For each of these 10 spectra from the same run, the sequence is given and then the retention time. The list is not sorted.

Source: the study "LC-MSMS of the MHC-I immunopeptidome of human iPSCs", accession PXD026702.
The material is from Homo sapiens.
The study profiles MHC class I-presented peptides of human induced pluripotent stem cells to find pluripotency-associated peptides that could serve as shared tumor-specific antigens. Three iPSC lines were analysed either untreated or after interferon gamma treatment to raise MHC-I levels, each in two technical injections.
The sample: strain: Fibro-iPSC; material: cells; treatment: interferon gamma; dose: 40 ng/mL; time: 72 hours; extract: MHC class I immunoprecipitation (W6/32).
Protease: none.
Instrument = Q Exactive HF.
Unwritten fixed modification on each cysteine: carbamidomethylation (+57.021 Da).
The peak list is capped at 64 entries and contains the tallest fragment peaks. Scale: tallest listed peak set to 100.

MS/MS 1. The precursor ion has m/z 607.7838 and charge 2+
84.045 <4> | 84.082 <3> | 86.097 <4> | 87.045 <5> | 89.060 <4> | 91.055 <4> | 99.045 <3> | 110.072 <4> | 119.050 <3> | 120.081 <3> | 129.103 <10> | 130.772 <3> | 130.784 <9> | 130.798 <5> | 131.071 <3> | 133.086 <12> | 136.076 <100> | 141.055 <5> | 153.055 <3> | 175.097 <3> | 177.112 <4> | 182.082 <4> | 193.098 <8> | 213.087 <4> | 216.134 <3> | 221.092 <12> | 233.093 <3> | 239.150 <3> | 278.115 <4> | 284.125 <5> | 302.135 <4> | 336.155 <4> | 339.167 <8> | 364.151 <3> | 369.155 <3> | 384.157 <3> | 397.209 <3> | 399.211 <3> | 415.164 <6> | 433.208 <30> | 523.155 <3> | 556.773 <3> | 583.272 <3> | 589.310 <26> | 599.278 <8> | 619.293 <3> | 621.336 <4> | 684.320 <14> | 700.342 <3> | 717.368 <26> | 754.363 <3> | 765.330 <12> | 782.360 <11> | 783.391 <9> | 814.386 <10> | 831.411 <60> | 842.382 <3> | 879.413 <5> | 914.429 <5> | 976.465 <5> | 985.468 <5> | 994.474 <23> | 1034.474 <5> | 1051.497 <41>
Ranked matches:
#1 YGYNQRPPYG, near certain, 99%
What each peak is:
84.045 <4> (imm Q-NH3) | 84.082 <3> (?) | 86.097 <4> (?) | 87.045 <5> (?) | 89.060 <4> (?) | 91.055 <4> (?) | 99.045 <3> (?) | 110.072 <4> (?) | 119.050 <3> (?) | 120.081 <3> (?) | 129.103 <10> (?) | 130.772 <3> (?) | 130.784 <9> (?) | 130.798 <5> (?) | 131.071 <3> (?) | 133.086 <12> (?) | 136.076 <100> (imm Y) | 141.055 <5> (?) | 153.055 <3> (?) | 175.097 <3> (?) | 177.112 <4> (?) | 182.082 <4> (?) | 193.098 <8> (a2) | 213.087 <4> (?) | 216.134 <3> (?) | 221.092 <12> (b2) | 233.093 <3> (?) | 239.150 <3> (?) | 278.115 <4> (YN internal) | 284.125 <5> (?) | 302.135 <4> (?) | 336.155 <4> (y3) | 339.167 <8> (?) | 364.151 <3> (?) | 369.155 <3> (?) | 384.157 <3> (b3) | 397.209 <3> (?) | 399.211 <3> (NQR internal) | 415.164 <6> (?) | 433.208 <30> (y4) | 523.155 <3> (?) | 556.773 <3> (?) | 583.272 <3> (?) | 589.310 <26> (y5) | 599.278 <8> (?) | 619.293 <3> (?) | 621.336 <4> (?) | 684.320 <14> (?) | 700.342 <3> (y6-NH3) | 717.368 <26> (y6) | 754.363 <3> (a6) | 765.330 <12> (b6-NH3) | 782.360 <11> (b6) | 783.391 <9> (?) | 814.386 <10> (y7-NH3) | 831.411 <60> (y7) | 842.382 <3> (?) | 879.413 <5> (b7) | 914.429 <5> (?) | 976.465 <5> (b8) | 985.468 <5> (?) | 994.474 <23> (y8) | 1034.474 <5> (y9-NH3) | 1051.497 <41> (y9)
RT (min): 39.7

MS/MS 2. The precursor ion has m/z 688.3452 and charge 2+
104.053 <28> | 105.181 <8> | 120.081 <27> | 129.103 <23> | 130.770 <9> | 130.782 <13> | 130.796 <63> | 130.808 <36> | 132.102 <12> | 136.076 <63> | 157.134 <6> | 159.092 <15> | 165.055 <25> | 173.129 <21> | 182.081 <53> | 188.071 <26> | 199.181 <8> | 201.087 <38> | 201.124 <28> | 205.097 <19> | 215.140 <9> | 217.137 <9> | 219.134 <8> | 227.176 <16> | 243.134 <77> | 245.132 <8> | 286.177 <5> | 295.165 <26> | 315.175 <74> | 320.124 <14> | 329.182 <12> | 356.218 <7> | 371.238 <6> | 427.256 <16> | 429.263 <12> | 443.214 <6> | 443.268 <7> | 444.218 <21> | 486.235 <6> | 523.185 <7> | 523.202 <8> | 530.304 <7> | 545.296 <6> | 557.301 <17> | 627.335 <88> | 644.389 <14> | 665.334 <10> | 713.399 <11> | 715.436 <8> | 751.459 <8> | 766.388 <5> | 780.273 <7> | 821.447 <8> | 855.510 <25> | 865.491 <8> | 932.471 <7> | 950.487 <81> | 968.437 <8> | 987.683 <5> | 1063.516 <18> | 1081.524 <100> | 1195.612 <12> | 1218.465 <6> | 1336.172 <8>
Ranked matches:
#1 LSDTKYLEMIY, near certain, 99%
What each peak is:
104.053 <28> (imm M) | 105.181 <8> (?) | 120.081 <27> (?) | 129.103 <23> (?) | 130.770 <9> (?) | 130.782 <13> (?) | 130.796 <63> (?) | 130.808 <36> (?) | 132.102 <12> (?) | 136.076 <63> (imm Y) | 157.134 <6> (?) | 159.092 <15> (?) | 165.055 <25> (?) | 173.129 <21> (a2) | 182.081 <53> (y1) | 188.071 <26> (?) | 199.181 <8> (?) | 201.087 <38> (?) | 201.124 <28> (b2) | 205.097 <19> (?) | 215.140 <9> (?) | 217.137 <9> (?) | 219.134 <8> (?) | 227.176 <16> (?) | 243.134 <77> (?) | 245.132 <8> (?) | 286.177 <5> (?) | 295.165 <26> (y2) | 315.175 <74> (?) | 320.124 <14> (?) | 329.182 <12> (?) | 356.218 <7> (?) | 371.238 <6> (?) | 427.256 <16> (?) | 429.263 <12> (?) | 443.214 <6> (?) | 443.268 <7> (?) | 444.218 <21> (?) | 486.235 <6> (?) | 523.185 <7> (?) | 523.202 <8> (?) | 530.304 <7> (?) | 545.296 <6> (b5) | 557.301 <17> (?) | 627.335 <88> (?) | 644.389 <14> (?) | 665.334 <10> (?) | 713.399 <11> (?) | 715.436 <8> (?) | 751.459 <8> (?) | 766.388 <5> (?) | 780.273 <7> (?) | 821.447 <8> (b7) | 855.510 <25> (?) | 865.491 <8> (?) | 932.471 <7> (b8-H2O) | 950.487 <81> (b8) | 968.437 <8> (?) | 987.683 <5> (?) | 1063.516 <18> (b9-H2O) | 1081.524 <100> (b9) | 1195.612 <12> (?) | 1218.465 <6> (?) | 1336.172 <8> (?)
RT (min): 75.4

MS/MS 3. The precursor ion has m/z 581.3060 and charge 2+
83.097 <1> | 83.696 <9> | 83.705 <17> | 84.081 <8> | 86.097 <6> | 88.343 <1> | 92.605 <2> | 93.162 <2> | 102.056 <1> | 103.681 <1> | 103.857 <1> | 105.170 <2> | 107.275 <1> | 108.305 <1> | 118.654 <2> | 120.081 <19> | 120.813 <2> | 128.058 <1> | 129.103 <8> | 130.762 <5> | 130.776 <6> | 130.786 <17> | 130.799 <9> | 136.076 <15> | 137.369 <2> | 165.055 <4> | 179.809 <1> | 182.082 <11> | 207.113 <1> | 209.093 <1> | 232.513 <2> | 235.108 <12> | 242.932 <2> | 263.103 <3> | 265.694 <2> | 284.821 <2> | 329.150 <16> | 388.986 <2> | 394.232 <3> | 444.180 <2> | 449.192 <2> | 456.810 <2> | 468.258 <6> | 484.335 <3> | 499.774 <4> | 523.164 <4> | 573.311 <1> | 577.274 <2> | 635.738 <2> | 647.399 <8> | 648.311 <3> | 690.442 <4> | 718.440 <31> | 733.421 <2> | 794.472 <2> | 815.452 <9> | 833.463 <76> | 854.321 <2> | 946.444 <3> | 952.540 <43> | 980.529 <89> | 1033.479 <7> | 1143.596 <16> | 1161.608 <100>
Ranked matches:
#1 RKKAYADFY, near certain, 99%
What each peak is:
83.097 <1> (?) | 83.696 <9> (?) | 83.705 <17> (?) | 84.081 <8> (imm K-NH3) | 86.097 <6> (?) | 88.343 <1> (?) | 92.605 <2> (?) | 93.162 <2> (?) | 102.056 <1> (?) | 103.681 <1> (?) | 103.857 <1> (?) | 105.170 <2> (?) | 107.275 <1> (?) | 108.305 <1> (?) | 118.654 <2> (?) | 120.081 <19> (imm F) | 120.813 <2> (?) | 128.058 <1> (?) | 129.103 <8> (?) | 130.762 <5> (?) | 130.776 <6> (?) | 130.786 <17> (?) | 130.799 <9> (?) | 136.076 <15> (imm Y) | 137.369 <2> (?) | 165.055 <4> (?) | 179.809 <1> (?) | 182.082 <11> (y1) | 207.113 <1> (AY-CO internal) | 209.093 <1> (?) | 232.513 <2> (?) | 235.108 <12> (AY internal) | 242.932 <2> (?) | 263.103 <3> (DF internal) | 265.694 <2> (?) | 284.821 <2> (?) | 329.150 <16> (y2) | 388.986 <2> (?) | 394.232 <3> (?) | 444.180 <2> (y3) | 449.192 <2> (?) | 456.810 <2> (?) | 468.258 <6> (?) | 484.335 <3> (b4) | 499.774 <4> (?) | 523.164 <4> (?) | 573.311 <1> (?) | 577.274 <2> (?) | 635.738 <2> (?) | 647.399 <8> (b5) | 648.311 <3> (?) | 690.442 <4> (a6) | 718.440 <31> (b6) | 733.421 <2> (?) | 794.472 <2> (?) | 815.452 <9> (b7-H2O) | 833.463 <76> (b7) | 854.321 <2> (?) | 946.444 <3> (?) | 952.540 <43> (a8) | 980.529 <89> (b8) | 1033.479 <7> (?) | 1143.596 <16> (?) | 1161.608 <100> (precursor)
RT (min): 42.1

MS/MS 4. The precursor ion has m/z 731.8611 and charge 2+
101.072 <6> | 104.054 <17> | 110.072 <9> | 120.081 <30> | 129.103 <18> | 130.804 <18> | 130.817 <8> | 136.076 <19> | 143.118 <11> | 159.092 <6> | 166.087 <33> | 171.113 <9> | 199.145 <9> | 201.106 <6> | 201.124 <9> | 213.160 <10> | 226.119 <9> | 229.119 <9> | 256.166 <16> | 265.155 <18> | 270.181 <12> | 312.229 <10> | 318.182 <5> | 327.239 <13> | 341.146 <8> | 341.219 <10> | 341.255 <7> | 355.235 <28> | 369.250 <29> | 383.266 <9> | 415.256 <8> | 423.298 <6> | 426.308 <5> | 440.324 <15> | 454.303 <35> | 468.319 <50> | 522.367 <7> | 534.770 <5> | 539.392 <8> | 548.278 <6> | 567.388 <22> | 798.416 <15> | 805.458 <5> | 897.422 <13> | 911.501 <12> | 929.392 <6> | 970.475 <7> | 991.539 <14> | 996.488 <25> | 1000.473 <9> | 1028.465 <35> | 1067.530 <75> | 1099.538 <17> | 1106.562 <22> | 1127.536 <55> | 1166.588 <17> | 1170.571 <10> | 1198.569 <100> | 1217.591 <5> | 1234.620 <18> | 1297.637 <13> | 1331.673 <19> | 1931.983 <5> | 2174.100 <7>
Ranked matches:
#1 MPQDWDRVVAVF, near certain, 99%
What each peak is:
101.072 <6> (imm Q) | 104.054 <17> (imm M) | 110.072 <9> (?) | 120.081 <30> (imm F) | 129.103 <18> (?) | 130.804 <18> (?) | 130.817 <8> (?) | 136.076 <19> (?) | 143.118 <11> (?) | 159.092 <6> (imm W) | 166.087 <33> (y1) | 171.113 <9> (?) | 199.145 <9> (?) | 201.106 <6> (a2) | 201.124 <9> (?) | 213.160 <10> (?) | 226.119 <9> (?) | 229.119 <9> (?) | 256.166 <16> (?) | 265.155 <18> (y2) | 270.181 <12> (VVA internal) | 312.229 <10> (?) | 318.182 <5> (y3-H2O) | 327.239 <13> (?) | 341.146 <8> (PQD internal) | 341.219 <10> (?) | 341.255 <7> (?) | 355.235 <28> (?) | 369.250 <29> (VVAV internal) | 383.266 <9> (?) | 415.256 <8> (?) | 423.298 <6> (?) | 426.308 <5> (?) | 440.324 <15> (?) | 454.303 <35> (?) | 468.319 <50> (?) | 522.367 <7> (?) | 534.770 <5> (?) | 539.392 <8> (?) | 548.278 <6> (?) | 567.388 <22> (?) | 798.416 <15> (?) | 805.458 <5> (y7) | 897.422 <13> (?) | 911.501 <12> (?) | 929.392 <6> (b7) | 970.475 <7> (?) | 991.539 <14> (y8) | 996.488 <25> (?) | 1000.473 <9> (a8) | 1028.465 <35> (b8) | 1067.530 <75> (?) | 1099.538 <17> (a9) | 1106.562 <22> (y9) | 1127.536 <55> (b9) | 1166.588 <17> (?) | 1170.571 <10> (a10) | 1198.569 <100> (b10) | 1217.591 <5> (y10-NH3) | 1234.620 <18> (y10) | 1297.637 <13> (b11) | 1331.673 <19> (y11) | 1931.983 <5> (?) | 2174.100 <7> (?)
RT (min): 86.2

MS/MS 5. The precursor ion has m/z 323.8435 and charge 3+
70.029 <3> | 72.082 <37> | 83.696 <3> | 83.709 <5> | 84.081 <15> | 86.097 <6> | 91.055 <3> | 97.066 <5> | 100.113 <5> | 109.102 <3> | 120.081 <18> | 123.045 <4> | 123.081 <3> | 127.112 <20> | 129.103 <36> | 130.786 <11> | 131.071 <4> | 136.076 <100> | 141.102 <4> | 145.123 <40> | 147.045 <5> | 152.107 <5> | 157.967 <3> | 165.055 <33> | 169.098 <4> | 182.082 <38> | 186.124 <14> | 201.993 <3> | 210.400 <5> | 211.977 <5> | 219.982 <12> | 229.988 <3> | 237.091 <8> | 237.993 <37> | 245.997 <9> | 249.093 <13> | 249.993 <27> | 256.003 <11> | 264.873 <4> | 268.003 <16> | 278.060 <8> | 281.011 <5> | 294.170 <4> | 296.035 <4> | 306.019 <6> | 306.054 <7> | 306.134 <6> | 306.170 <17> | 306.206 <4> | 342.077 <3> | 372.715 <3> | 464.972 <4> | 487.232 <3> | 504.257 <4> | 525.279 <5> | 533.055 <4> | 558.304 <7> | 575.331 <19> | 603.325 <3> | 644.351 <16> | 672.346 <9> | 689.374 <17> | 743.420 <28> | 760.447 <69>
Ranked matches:
#1 GKGKFGNVY, near certain, 99%
What each peak is:
70.029 <3> (?) | 72.082 <37> (imm V) | 83.696 <3> (?) | 83.709 <5> (?) | 84.081 <15> (imm K-NH3) | 86.097 <6> (?) | 91.055 <3> (?) | 97.066 <5> (?) | 100.113 <5> (?) | 109.102 <3> (?) | 120.081 <18> (imm F) | 123.045 <4> (?) | 123.081 <3> (?) | 127.112 <20> (?) | 129.103 <36> (?) | 130.786 <11> (?) | 131.071 <4> (?) | 136.076 <100> (imm Y) | 141.102 <4> (?) | 145.123 <40> (?) | 147.045 <5> (?) | 152.107 <5> (?) | 157.967 <3> (?) | 165.055 <33> (?) | 169.098 <4> (b2-NH3) | 182.082 <38> (y1) | 186.124 <14> (b2) | 201.993 <3> (?) | 210.400 <5> (?) | 211.977 <5> (?) | 219.982 <12> (?) | 229.988 <3> (?) | 237.091 <8> (?) | 237.993 <37> (?) | 245.997 <9> (?) | 249.093 <13> (?) | 249.993 <27> (?) | 256.003 <11> (?) | 264.873 <4> (?) | 268.003 <16> (?) | 278.060 <8> (?) | 281.011 <5> (?) | 294.170 <4> (?) | 296.035 <4> (?) | 306.019 <6> (?) | 306.054 <7> (?) | 306.134 <6> (?) | 306.170 <17> (?) | 306.206 <4> (?) | 342.077 <3> (?) | 372.715 <3> (?) | 464.972 <4> (?) | 487.232 <3> (?) | 504.257 <4> (?) | 525.279 <5> (?) | 533.055 <4> (?) | 558.304 <7> (b6-NH3) | 575.331 <19> (b6) | 603.325 <3> (?) | 644.351 <16> (?) | 672.346 <9> (b7-NH3) | 689.374 <17> (b7) | 743.420 <28> (?) | 760.447 <69> (?)
RT (min): 36.8

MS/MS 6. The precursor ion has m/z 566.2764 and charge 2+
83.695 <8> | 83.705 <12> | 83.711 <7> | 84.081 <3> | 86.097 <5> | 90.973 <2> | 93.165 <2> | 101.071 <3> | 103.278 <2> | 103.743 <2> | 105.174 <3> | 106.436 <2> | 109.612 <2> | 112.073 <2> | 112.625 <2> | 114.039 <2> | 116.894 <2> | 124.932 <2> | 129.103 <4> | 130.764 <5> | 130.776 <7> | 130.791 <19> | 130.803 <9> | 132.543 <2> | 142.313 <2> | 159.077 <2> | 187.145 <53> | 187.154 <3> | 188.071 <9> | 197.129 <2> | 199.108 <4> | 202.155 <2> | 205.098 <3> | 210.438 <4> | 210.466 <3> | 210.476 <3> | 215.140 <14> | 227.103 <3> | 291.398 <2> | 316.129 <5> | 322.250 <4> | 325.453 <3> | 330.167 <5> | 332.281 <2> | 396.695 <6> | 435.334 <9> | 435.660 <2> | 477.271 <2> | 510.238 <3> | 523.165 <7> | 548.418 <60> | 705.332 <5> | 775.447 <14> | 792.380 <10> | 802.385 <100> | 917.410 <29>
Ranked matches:
#1 TLDPNTREW, near certain, 98%
What each peak is:
83.695 <8> (?) | 83.705 <12> (?) | 83.711 <7> (?) | 84.081 <3> (?) | 86.097 <5> (imm L/I) | 90.973 <2> (?) | 93.165 <2> (?) | 101.071 <3> (?) | 103.278 <2> (?) | 103.743 <2> (?) | 105.174 <3> (?) | 106.436 <2> (?) | 109.612 <2> (?) | 112.073 <2> (?) | 112.625 <2> (?) | 114.039 <2> (?) | 116.894 <2> (?) | 124.932 <2> (?) | 129.103 <4> (?) | 130.764 <5> (?) | 130.776 <7> (?) | 130.791 <19> (?) | 130.803 <9> (?) | 132.543 <2> (?) | 142.313 <2> (?) | 159.077 <2> (?) | 187.145 <53> (a2) | 187.154 <3> (?) | 188.071 <9> (?) | 197.129 <2> (b2-H2O) | 199.108 <4> (?) | 202.155 <2> (?) | 205.098 <3> (y1) | 210.438 <4> (?) | 210.466 <3> (?) | 210.476 <3> (?) | 215.140 <14> (b2) | 227.103 <3> (?) | 291.398 <2> (?) | 316.129 <5> (y2-H2O) | 322.250 <4> (?) | 325.453 <3> (?) | 330.167 <5> (b3) | 332.281 <2> (?) | 396.695 <6> (?) | 435.334 <9> (?) | 435.660 <2> (?) | 477.271 <2> (?) | 510.238 <3> (?) | 523.165 <7> (?) | 548.418 <60> (?) | 705.332 <5> (y5) | 775.447 <14> (?) | 792.380 <10> (?) | 802.385 <100> (y6) | 917.410 <29> (y7)
RT (min): 51.3

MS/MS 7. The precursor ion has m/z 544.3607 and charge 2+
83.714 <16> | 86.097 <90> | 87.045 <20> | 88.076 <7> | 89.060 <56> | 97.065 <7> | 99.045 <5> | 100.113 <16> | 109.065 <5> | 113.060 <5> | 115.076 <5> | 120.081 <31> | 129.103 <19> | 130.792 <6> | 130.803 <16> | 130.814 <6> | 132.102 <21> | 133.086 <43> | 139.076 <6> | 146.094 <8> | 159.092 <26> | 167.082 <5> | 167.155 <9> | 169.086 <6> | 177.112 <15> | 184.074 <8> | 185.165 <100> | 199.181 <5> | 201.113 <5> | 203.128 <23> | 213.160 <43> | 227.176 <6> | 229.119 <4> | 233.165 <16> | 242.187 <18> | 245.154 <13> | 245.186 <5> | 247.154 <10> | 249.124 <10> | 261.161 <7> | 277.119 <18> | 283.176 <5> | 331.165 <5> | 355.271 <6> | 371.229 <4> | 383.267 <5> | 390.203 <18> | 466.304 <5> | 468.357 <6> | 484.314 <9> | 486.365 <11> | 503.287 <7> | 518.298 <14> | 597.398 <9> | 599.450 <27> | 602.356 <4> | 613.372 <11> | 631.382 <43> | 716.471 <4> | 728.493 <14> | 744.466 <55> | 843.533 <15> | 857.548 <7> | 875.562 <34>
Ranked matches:
#1 VLFELKLLL, near certain, 98%
What each peak is:
83.714 <16> (?) | 86.097 <90> (imm L/I) | 87.045 <20> (?) | 88.076 <7> (?) | 89.060 <56> (?) | 97.065 <7> (?) | 99.045 <5> (?) | 100.113 <16> (?) | 109.065 <5> (?) | 113.060 <5> (?) | 115.076 <5> (?) | 120.081 <31> (imm F) | 129.103 <19> (?) | 130.792 <6> (?) | 130.803 <16> (?) | 130.814 <6> (?) | 132.102 <21> (y1) | 133.086 <43> (?) | 139.076 <6> (?) | 146.094 <8> (?) | 159.092 <26> (?) | 167.082 <5> (?) | 167.155 <9> (?) | 169.086 <6> (?) | 177.112 <15> (?) | 184.074 <8> (?) | 185.165 <100> (a2) | 199.181 <5> (?) | 201.113 <5> (?) | 203.128 <23> (?) | 213.160 <43> (b2) | 227.176 <6> (y2-H2O) | 229.119 <4> (?) | 233.165 <16> (?) | 242.187 <18> (?) | 245.154 <13> (?) | 245.186 <5> (y2) | 247.154 <10> (?) | 249.124 <10> (?) | 261.161 <7> (?) | 277.119 <18> (?) | 283.176 <5> (?) | 331.165 <5> (?) | 355.271 <6> (LKL internal) | 371.229 <4> (ELK internal) | 383.267 <5> (?) | 390.203 <18> (LFE internal) | 466.304 <5> (?) | 468.357 <6> (y4-H2O) | 484.314 <9> (ELKL internal) | 486.365 <11> (y4) | 503.287 <7> (LFEL internal) | 518.298 <14> (FELK internal) | 597.398 <9> (?) | 599.450 <27> (y5) | 602.356 <4> (b5) | 613.372 <11> (?) | 631.382 <43> (?) | 716.471 <4> (?) | 728.493 <14> (y6) | 744.466 <55> (?) | 843.533 <15> (b7) | 857.548 <7> (y7-H2O) | 875.562 <34> (y7)
RT (min): 106.3

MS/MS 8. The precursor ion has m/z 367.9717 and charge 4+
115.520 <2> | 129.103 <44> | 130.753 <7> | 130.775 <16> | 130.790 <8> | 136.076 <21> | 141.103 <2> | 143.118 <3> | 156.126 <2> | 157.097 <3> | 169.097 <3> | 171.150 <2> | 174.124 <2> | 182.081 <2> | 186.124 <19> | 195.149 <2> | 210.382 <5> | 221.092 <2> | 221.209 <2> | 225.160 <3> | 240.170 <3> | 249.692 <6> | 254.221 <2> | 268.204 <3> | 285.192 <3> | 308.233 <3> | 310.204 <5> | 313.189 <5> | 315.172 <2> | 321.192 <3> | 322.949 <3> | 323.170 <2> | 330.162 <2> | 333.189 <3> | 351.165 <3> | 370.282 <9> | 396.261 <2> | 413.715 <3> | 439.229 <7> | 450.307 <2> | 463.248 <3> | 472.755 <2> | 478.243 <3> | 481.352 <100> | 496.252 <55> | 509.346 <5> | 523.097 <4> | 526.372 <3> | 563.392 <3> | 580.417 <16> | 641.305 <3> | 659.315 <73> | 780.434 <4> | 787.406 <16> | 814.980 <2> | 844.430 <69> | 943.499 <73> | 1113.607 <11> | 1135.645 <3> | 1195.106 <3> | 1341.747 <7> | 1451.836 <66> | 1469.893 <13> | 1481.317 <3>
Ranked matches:
#1 KKVGIVGKYGTRY, near certain, 99%
What each peak is:
115.520 <2> (?) | 129.103 <44> (b2(2+)) | 130.753 <7> (?) | 130.775 <16> (?) | 130.790 <8> (?) | 136.076 <21> (imm Y) | 141.103 <2> (?) | 143.118 <3> (?) | 156.126 <2> (?) | 157.097 <3> (VG internal) | 169.097 <3> (?) | 171.150 <2> (?) | 174.124 <2> (?) | 182.081 <2> (y1) | 186.124 <19> (GK internal) | 195.149 <2> (?) | 210.382 <5> (?) | 221.092 <2> (YG internal) | 221.209 <2> (?) | 225.160 <3> (?) | 240.170 <3> (b2-NH3) | 249.692 <6> (?) | 254.221 <2> (?) | 268.204 <3> (?) | 285.192 <3> (KVG internal) | 308.233 <3> (?) | 310.204 <5> (?) | 313.189 <5> (?) | 315.172 <2> (y8(3+)) | 321.192 <3> (?) | 322.949 <3> (?) | 323.170 <2> (?) | 330.162 <2> (y5(2+)) | 333.189 <3> (?) | 351.165 <3> (?) | 370.282 <9> (?) | 396.261 <2> (b4-NH3) | 413.715 <3> (y7-H2O(2+)) | 439.229 <7> (y3) | 450.307 <2> (?) | 463.248 <3> (y8-H2O(2+)) | 472.755 <2> (?) | 478.243 <3> (y4-H2O) | 481.352 <100> (?) | 496.252 <55> (y4) | 509.346 <5> (b5-NH3) | 523.097 <4> (?) | 526.372 <3> (b5) | 563.392 <3> (?) | 580.417 <16> (?) | 641.305 <3> (y5-H2O) | 659.315 <73> (y5) | 780.434 <4> (?) | 787.406 <16> (y6) | 814.980 <2> (?) | 844.430 <69> (y7) | 943.499 <73> (y8) | 1113.607 <11> (y10) | 1135.645 <3> (?) | 1195.106 <3> (?) | 1341.747 <7> (?) | 1451.836 <66> (?) | 1469.893 <13> (?) | 1481.317 <3> (?)
RT (min): 34.3

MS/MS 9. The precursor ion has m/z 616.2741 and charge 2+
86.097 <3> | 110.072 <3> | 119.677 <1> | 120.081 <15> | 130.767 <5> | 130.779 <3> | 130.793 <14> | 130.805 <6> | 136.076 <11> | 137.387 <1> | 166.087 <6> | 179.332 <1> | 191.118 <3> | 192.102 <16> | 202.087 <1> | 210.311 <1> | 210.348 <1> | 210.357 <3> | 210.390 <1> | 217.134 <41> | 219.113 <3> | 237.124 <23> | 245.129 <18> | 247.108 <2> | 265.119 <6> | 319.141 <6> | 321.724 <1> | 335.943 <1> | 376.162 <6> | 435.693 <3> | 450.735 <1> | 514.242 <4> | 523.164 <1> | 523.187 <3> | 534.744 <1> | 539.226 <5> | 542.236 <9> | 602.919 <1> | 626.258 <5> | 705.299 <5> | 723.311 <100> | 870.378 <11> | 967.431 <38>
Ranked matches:
#1 YTPFPSYGHY, near certain, 99%
What each peak is:
86.097 <3> (?) | 110.072 <3> (imm H) | 119.677 <1> (?) | 120.081 <15> (imm F) | 130.767 <5> (?) | 130.779 <3> (?) | 130.793 <14> (?) | 130.805 <6> (?) | 136.076 <11> (imm Y) | 137.387 <1> (?) | 166.087 <6> (?) | 179.332 <1> (?) | 191.118 <3> (?) | 192.102 <16> (?) | 202.087 <1> (?) | 210.311 <1> (?) | 210.348 <1> (?) | 210.357 <3> (?) | 210.390 <1> (?) | 217.134 <41> (PF-CO internal) | 219.113 <3> (?) | 237.124 <23> (a2) | 245.129 <18> (PF internal) | 247.108 <2> (b2-H2O) | 265.119 <6> (b2) | 319.141 <6> (y2) | 321.724 <1> (?) | 335.943 <1> (?) | 376.162 <6> (y3) | 435.693 <3> (y7(2+)) | 450.735 <1> (?) | 514.242 <4> (?) | 523.164 <1> (?) | 523.187 <3> (?) | 534.744 <1> (y9(2+)) | 539.226 <5> (y4) | 542.236 <9> (PSYGH internal) | 602.919 <1> (?) | 626.258 <5> (y5) | 705.299 <5> (y6-H2O) | 723.311 <100> (y6) | 870.378 <11> (y7) | 967.431 <38> (y8)
RT (min): 62.0

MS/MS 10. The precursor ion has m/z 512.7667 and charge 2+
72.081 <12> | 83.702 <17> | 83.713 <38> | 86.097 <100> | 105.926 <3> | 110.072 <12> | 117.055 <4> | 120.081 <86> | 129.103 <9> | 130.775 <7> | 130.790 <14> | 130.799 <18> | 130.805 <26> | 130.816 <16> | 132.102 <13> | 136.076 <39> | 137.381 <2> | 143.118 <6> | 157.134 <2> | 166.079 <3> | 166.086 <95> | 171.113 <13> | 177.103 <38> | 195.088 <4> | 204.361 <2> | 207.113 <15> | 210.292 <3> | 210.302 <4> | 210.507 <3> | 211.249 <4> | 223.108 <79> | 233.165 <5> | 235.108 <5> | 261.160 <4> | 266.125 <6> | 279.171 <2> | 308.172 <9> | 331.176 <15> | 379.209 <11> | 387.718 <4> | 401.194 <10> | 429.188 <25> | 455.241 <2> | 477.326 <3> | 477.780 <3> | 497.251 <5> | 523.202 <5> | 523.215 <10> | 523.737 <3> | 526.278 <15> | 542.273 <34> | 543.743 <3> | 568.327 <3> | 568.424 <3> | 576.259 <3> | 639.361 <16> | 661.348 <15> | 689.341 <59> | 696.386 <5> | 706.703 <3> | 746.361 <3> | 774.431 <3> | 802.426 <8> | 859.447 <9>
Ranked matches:
#1 YAGHIFLGF, near certain, 99%
What each peak is:
72.081 <12> (?) | 83.702 <17> (?) | 83.713 <38> (?) | 86.097 <100> (imm L/I) | 105.926 <3> (?) | 110.072 <12> (imm H) | 117.055 <4> (?) | 120.081 <86> (imm F) | 129.103 <9> (?) | 130.775 <7> (?) | 130.790 <14> (?) | 130.799 <18> (?) | 130.805 <26> (?) | 130.816 <16> (?) | 132.102 <13> (?) | 136.076 <39> (imm Y) | 137.381 <2> (?) | 143.118 <6> (LG-CO internal) | 157.134 <2> (?) | 166.079 <3> (?) | 166.086 <95> (y1) | 171.113 <13> (LG internal) | 177.103 <38> (?) | 195.088 <4> (GH internal) | 204.361 <2> (?) | 207.113 <15> (a2) | 210.292 <3> (?) | 210.302 <4> (?) | 210.507 <3> (?) | 211.249 <4> (?) | 223.108 <79> (y2) | 233.165 <5> (IF-CO internal) | 235.108 <5> (b2) | 261.160 <4> (IF internal) | 266.125 <6> (AGH internal) | 279.171 <2> (?) | 308.172 <9> (GHI internal) | 331.176 <15> (?) | 379.209 <11> (AGHI internal) | 387.718 <4> (?) | 401.194 <10> (a4) | 429.188 <25> (b4) | 455.241 <2> (GHIF internal) | 477.326 <3> (?) | 477.780 <3> (?) | 497.251 <5> (?) | 523.202 <5> (?) | 523.215 <10> (?) | 523.737 <3> (?) | 526.278 <15> (?) | 542.273 <34> (b5) | 543.743 <3> (?) | 568.327 <3> (?) | 568.424 <3> (?) | 576.259 <3> (?) | 639.361 <16> (?) | 661.348 <15> (a6) | 689.341 <59> (b6) | 696.386 <5> (?) | 706.703 <3> (?) | 746.361 <3> (?) | 774.431 <3> (a7) | 802.426 <8> (b7) | 859.447 <9> (b8)
RT (min): 84.6